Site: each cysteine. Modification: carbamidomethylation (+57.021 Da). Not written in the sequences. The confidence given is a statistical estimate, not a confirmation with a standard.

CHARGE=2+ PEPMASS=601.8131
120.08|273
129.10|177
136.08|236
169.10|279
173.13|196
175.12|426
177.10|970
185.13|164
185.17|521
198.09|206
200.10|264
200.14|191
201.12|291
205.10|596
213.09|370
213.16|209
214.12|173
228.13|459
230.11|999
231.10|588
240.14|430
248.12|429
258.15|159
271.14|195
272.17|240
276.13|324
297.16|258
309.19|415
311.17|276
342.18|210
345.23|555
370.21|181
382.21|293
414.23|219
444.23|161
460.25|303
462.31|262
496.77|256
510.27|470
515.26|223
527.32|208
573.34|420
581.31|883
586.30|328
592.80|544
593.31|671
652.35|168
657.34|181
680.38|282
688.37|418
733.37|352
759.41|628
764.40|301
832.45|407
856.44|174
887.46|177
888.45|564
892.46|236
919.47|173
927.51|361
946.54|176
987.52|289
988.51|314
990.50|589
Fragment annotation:
* 248.12 = y2
* 688.37 = y7
* 759.41 = y8
* 927.51 = y10
* 205.10 = b2
* 276.13 = b3
* 444.23 = b5
* 515.26 = b6
* 586.30 = b7
* 657.34 = b8
* 856.44 = b10
* 230.11 = y2-H2O
* 231.10 = y2-NH3
* 177.10 = a2
* 592.80 = precursor-H2O²⁺
* 593.31 = precursor-NH3²⁺
* 214.12 = int(AAA)
* 240.14 = int(APA)
* 271.14 = int(AAQ)
* 311.17 = int(APAA)
* 342.18 = int(AAAQ)
* 370.21 = int(AQAV)
* 382.21 = int(PAAAA)
* 510.27 = int(PAAAAQ)
* 120.08 = immonium F
Shortlist:
* GFAPAAAAQAVQT (99%)
Chemical formula: C53H83N15O17
Matched intensity: 45%
Bonds covered: 8 of 12
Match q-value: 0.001
Source protein: PPE family protein PPE18 (PPE18, L7N675)
Taxon: Mycobacterium tuberculosis
Neutral mass: 1201.612 Da
Specificity: one end was not made by the enzyme
Residues whose order the peaks leave open: G1-F2, P4-A5, Q9-A10, Q12-T13

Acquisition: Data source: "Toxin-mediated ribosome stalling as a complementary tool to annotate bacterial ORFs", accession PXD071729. The biological material was derived from Mycobacterium tuberculosis H37Rv. Protein digestion was performed with trypsin. The instrument in this experiment was Orbitrap Eclipse.